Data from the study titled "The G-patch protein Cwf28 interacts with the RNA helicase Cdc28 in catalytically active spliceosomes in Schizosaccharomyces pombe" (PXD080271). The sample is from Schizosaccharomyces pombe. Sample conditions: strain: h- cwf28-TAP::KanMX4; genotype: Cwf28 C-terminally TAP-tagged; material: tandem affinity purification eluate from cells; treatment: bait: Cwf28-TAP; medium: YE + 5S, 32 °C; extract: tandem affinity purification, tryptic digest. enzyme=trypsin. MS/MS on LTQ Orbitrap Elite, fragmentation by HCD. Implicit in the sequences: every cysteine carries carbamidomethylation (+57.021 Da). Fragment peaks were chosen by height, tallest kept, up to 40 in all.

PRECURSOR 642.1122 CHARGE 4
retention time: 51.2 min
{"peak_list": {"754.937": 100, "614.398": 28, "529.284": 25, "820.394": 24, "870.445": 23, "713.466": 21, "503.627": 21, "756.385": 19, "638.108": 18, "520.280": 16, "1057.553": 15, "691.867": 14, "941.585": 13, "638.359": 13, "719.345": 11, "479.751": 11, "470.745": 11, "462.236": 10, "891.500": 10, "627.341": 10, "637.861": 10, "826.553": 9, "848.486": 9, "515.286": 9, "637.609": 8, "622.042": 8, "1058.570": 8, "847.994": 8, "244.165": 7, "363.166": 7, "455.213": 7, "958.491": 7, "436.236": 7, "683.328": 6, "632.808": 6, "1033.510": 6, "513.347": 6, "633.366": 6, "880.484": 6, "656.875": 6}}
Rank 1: RKIEEQSSVPVEELDLVTLRPK
ID confidence: 0.99
Next best: none close
Mods: none; Calculated mass: 2564.4174 Da; Precursor error: +0.9 ppm; Share of listed intensity explained: 80%; Cleavages seen: 13 of 21; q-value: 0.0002; Neutral mass: 2564.420 Da
What each peak is:
754.937 y13^2
614.398 y5
529.284 b9^2
870.445 b15^2
713.466 y6
503.627 y13^3
756.385 b13^2
638.108 p-17^4 iso1
520.280 b9-18^2
1057.553 b9
691.867 b12^2
941.585 y8
638.359 b5-18
479.751 b8^2
470.745 b8-18^2
891.500 y16^2
627.341 b11^2
637.861 p-17^4
826.553 y7
637.609 p-18^4
847.994 y15^2
244.165 y2
455.213 internal-PVEE
958.491 b8
436.236 b7^2
683.328 internal-PVEELD
513.347 y4
656.875 y11^2